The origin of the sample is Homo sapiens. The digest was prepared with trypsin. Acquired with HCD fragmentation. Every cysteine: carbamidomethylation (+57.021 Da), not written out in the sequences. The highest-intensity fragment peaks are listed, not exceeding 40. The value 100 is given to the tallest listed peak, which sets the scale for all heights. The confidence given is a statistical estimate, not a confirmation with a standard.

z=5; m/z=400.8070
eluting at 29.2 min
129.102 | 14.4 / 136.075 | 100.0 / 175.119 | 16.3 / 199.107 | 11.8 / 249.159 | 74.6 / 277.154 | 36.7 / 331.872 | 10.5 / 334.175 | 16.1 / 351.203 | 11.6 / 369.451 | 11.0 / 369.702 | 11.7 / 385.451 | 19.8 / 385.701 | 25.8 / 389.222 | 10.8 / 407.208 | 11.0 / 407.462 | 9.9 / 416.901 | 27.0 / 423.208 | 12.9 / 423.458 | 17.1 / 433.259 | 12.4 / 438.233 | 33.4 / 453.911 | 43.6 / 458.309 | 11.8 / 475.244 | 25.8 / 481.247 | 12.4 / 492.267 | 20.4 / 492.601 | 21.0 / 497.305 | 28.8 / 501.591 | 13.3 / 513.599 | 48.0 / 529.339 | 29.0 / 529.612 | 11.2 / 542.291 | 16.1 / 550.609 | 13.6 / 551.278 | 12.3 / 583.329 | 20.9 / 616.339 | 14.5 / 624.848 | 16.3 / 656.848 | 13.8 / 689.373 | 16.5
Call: YLGQPEM(ox)GDKNRHALVR
Est. probability: 99%
Error: -3.6 ppm | Matched intensity: 52% | Bonds covered: 10 of 16 | Protein: Mediator of RNA polymerase II transcription subunit 18 (MED18, Q9BUE0) | Position in protein: 87-103 | Species: Homo sapiens | Neutral mass: 1998.999 Da
Fragment matches: 136.075: Y immonium, 175.119: y1, 249.159: a2, 277.154: b2, 331.872: y8^3+, 334.175: b3, 389.222: y10^3+, 433.259: y7^2+, 438.233: y11^3+, 458.309: y4, 481.247: y12^3+, 497.305: y8^2+, 513.599: y13^3+, 583.329: y10^2+, 624.848: y11-CH4SO^2+, 656.848: y11^2+